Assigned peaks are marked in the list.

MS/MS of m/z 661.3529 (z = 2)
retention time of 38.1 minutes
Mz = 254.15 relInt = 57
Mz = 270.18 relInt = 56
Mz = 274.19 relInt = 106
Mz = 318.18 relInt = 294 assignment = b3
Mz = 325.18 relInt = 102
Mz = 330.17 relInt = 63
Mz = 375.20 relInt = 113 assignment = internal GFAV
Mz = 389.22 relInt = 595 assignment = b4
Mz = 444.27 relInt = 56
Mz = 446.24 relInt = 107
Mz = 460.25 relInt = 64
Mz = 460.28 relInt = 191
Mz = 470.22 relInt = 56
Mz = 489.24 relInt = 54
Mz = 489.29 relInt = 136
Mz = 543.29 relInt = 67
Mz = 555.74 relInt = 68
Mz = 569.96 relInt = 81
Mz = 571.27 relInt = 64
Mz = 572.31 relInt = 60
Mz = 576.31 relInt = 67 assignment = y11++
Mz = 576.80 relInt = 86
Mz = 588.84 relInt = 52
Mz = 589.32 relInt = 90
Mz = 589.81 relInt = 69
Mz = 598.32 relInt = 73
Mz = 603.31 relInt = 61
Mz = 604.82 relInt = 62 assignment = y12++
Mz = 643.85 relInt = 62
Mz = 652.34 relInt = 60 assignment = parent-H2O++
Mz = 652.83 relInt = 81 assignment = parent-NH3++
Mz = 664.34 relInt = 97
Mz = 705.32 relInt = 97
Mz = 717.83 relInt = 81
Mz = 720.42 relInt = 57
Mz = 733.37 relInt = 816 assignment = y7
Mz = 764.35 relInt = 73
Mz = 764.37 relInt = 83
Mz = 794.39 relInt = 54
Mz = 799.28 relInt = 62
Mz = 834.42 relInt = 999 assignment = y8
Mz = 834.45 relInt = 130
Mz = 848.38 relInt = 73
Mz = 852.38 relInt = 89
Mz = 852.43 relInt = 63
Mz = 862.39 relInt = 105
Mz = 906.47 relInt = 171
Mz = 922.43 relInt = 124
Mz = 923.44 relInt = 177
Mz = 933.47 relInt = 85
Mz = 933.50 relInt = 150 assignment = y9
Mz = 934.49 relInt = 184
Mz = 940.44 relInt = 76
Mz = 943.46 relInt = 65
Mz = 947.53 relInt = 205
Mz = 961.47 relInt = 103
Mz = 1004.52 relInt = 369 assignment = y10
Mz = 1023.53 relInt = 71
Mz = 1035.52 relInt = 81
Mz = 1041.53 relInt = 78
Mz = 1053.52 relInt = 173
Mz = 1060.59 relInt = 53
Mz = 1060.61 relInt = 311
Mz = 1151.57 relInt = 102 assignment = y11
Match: LGFAVTAIDASEK
Est. probability: 99%
Elemental formula: C59H96N14O20; Share of listed intensity explained: 43%; Backbone bonds with an ion: 6 of 12; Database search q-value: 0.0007; Protein match: Ubiquinone biosynthesis O-methyltransferase (ubiG, B8H209); Residues: 89-101

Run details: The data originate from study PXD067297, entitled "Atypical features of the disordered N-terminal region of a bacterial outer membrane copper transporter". In terms of species, the sample is from Caulobacter vibrioides NA1000. Periplasmic/OM extraction with Zwittergent, FASP digestion with trypsin or trypsin/Glu-C, nanoElute C18 column, timsTOF Pro PASEF, Mascot search. Sample conditions: strain: NA1000; medium: PYE. Digestion of the proteins employed trypsin. Instrument for these spectra: timsTOF Pro.